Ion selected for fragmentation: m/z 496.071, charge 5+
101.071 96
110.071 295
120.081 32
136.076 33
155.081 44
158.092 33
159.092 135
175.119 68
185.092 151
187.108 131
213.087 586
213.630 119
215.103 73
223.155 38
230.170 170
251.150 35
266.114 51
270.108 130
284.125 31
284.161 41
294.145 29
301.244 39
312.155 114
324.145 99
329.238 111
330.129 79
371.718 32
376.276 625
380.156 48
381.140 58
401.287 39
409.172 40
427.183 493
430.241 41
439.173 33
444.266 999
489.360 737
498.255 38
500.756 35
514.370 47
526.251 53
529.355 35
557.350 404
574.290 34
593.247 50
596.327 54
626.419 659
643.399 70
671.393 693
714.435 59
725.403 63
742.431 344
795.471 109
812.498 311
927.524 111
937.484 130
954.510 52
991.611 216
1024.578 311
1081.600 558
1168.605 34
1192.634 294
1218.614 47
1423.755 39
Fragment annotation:
y1 +K(tmt)	376.276
y2 +L	489.360
y3 +H	626.419
y4 +W	812.498
y5 +D	927.524
y6 +P	1024.578
y7 +G	1081.600
y10 +DVQ	1423.755
b1 +(tmt)-V	329.238
b2 +D	444.266
b3 +I	557.350
b4 +N	671.393
b5 +A	742.431
b7 +PD	954.510
b9 +VD	1168.605
y4-NH3	795.471
y8-NH3	1192.634
y8-H2O(2+)	596.327
b5-NH3	725.403
b7-NH3	937.484
a1	301.244
a3	529.355
a4	643.399
a5	714.435
internal-GP	155.081
internal-PD-CO	185.092
internal-DV-CO	187.108
internal-PD	213.087
internal-DV	215.103
internal-HL-CO	223.155
internal-HL	251.150
internal-GPD	270.108
internal-APD	284.125
internal-PDV	312.155
internal-WH	324.145
internal-DVD	330.129
internal-PDVD	427.183
internal-DWH	439.173
internal-PDVDV	526.251
Imm-Q	101.071
Imm-H	110.071
Imm-W	159.092
cleaved tag	230.170
Best match: (tmt)-VDINAPDVDVQGPDWHLK(tmt)
Probability: 0.99
Not ruled out: none found
Elemental formula: C106[13C]8H176N26[15N]2O33 | Calculated monoisotopic mass: 2475.3164 Da | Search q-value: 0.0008 | Protein match: Neuroblast differentiation-associated protein AHNAK (AHNAK, Q09666) | Order taken from the database: P6-D7, V10-Q11

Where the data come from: The sample was prepared from Homo sapiens. Sample conditions: material: esophageal biopsy; multiplexed: Barrett's esophagus, paired adjacent normal and non-Barrett's control biopsies. The protease here was trypsin. Analysis was carried out on Q Exactive HF-X. Peaks come from MaxQuant's processed lists, in which most multiply charged fragments are given as 1+.